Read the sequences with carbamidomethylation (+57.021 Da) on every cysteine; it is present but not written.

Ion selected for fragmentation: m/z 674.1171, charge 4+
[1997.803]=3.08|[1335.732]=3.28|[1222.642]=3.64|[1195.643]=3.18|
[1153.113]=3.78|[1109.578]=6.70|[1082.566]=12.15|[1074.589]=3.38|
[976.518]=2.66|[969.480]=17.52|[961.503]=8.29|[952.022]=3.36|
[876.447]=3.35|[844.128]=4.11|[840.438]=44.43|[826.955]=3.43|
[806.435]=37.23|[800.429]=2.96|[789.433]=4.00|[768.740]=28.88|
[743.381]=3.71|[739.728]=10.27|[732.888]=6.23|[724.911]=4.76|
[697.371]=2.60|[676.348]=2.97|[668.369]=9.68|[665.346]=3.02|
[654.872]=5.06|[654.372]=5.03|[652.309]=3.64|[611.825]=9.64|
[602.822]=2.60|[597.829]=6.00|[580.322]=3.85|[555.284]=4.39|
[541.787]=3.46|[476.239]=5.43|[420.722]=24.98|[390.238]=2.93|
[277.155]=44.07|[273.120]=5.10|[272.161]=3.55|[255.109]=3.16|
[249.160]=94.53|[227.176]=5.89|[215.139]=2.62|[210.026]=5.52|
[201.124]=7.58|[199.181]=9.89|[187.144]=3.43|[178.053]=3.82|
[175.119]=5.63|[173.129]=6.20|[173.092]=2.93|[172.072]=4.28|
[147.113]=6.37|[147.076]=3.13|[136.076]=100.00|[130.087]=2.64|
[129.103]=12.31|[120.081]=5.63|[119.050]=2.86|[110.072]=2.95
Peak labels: Imm-H 110.072, Imm-Y 136.076, internal LS-CO 173.129, y1 175.119, internal LL-CO 199.181, internal LS 201.124, internal LL 227.176, a2 249.160, internal SGAG 273.120, b2 277.155, b3 390.238, y6++ 420.722, y7-H2O++ 476.239, y8++ 541.787, y4 580.322, y10++ 654.872, y19+++ 739.728, y5 743.381, y20+++ 768.740, b15++ 806.435, y13++ 826.955, y6 840.438, y22+++ 844.128, y15++ 952.022, y7 969.480, y8 1082.566, y9 1195.643
First choice: YLLSGAGEHLKTDLLLEPYNKYR
Probability: 0.99
Competing matches: nothing close
Mods: none; Elemental formula: C124H193N31O36; Precursor mass error: +6.2 ppm; Share of listed intensity explained: 75%; Backbone bonds with an ion: 14 of 22; Protein match: Myosin-9 (MYH9, P35579); Taxon: Homo sapiens

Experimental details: The sample was obtained from Homo sapiens. Sample details: strain: HUVEC; material: endothelial cell lysate immunoprecipitate; treatment: VEGF; time: 60 min; method: nanoLC-MS/MS Q Exactive, label-free DDA. Ion dissociation was performed by HCD.